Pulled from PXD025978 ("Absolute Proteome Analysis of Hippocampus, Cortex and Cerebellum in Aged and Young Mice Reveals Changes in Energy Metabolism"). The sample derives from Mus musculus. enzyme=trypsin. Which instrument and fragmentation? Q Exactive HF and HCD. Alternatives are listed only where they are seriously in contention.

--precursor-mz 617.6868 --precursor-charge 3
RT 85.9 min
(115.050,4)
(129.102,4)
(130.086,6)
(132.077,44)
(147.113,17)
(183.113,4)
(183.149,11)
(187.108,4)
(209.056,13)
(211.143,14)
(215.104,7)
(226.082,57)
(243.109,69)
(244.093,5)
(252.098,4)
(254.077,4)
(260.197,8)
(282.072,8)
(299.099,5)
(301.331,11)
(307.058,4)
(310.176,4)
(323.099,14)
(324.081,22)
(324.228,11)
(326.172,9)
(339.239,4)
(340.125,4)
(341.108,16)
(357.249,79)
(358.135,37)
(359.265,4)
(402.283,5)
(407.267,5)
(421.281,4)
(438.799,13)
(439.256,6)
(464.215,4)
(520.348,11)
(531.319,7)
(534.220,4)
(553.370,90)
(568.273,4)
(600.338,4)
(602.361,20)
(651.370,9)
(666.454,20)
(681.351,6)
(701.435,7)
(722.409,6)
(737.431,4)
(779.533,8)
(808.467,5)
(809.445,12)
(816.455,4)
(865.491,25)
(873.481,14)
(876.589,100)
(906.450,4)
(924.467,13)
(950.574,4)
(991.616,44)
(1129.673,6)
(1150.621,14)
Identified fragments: {"147.113": "y(1)+ +K", "402.283": "y(3)+ +VR", "531.319": "y(4)+ +E", "602.361": "y(5)+ +A", "701.435": "y(6)+ +V", "816.455": "y(7)+ +D", "873.481": "y(8)+ +G", "737.431": "b(7)+", "808.467": "b(8)+ +A", "865.491": "b(9)+ +G", "1150.621": "b(12)+ +LGD", "129.102": "y(1)-H2O+", "130.086": "y(1)-NH3+"}
Matches:
- (-17.03)-QISVRGIAGLGDVAEVRK (confidence 90%)
Calculated mass: 1850.0374 Da
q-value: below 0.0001
Protein: Glycogen phosphorylase, brain form (Pygb, Q8CI94)
Residues: 13-30
Taxon: Mus musculus
Observed mass: 1850.039 Da
Further peaks fit a co-eluting peptide: NQDPIIPVPLK, 2+, precursor 617.36. Ions: b(2)+ 243.109, y(2)+ 260.197, y(3)+ 357.249, b(3)+ 358.135, y(5)+ 553.370, b(5)+ 568.273, y(6)+ 666.454, y(8)+ 876.589, y(9)+ 991.616